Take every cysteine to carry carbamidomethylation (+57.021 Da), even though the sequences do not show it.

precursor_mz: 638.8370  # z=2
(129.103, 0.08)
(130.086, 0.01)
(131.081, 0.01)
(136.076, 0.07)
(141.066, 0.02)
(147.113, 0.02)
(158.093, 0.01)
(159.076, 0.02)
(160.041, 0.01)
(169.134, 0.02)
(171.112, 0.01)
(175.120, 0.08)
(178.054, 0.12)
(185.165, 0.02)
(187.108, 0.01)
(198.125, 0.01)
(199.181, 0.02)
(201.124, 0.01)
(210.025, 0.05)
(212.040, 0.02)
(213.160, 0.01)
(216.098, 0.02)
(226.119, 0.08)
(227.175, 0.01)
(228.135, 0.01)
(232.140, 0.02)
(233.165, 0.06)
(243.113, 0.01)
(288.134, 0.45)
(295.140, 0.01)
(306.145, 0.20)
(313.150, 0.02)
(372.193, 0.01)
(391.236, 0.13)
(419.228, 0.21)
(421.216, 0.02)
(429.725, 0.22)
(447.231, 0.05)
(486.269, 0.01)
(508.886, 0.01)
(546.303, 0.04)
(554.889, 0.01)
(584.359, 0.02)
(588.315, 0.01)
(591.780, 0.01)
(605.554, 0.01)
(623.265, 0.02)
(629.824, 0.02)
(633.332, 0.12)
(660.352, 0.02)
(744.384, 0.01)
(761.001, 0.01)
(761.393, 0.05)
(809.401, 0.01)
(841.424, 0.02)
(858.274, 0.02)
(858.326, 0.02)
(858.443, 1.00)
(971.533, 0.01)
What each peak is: 131.081 a2; 141.066 b2-H2O; 158.093 y1-NH3; 159.076 b2; 175.120 y1; 187.108 SV internal; 198.125 PQ-CO internal; 216.098 QS internal; 226.119 PQ internal; 232.140 y2; 288.134 b3-H2O; 295.140 PQS-H2O internal; 306.145 b3; 313.150 PQS internal; 372.193 y7-H2O++; 391.236 a4; 419.228 b4; 421.216 y8-NH3++; 429.725 y8++; 447.231 y4; 486.269 y9++; 546.303 y5; 629.824 precursor-H2O++; 633.332 y6; 761.393 y7; 841.424 y8-NH3; 858.443 y8; 971.533 y9
Top candidate: GTFIPQSVSQGR (99%)
Formula: C55H89N17O18 | Theoretical neutral mass: 1275.6571 Da | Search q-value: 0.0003 | Order not shown by the fragments: G1-T2, S9-Q10

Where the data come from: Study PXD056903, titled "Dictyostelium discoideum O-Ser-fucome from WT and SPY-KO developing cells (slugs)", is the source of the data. The specimen is from Dictyostelium discoideum. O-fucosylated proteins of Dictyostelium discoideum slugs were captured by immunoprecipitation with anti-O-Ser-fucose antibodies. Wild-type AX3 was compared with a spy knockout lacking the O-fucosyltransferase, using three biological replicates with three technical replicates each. The proteins were cleaved with trypsin. Instrument used: Q Exactive Plus. Fragmentation used: HCD.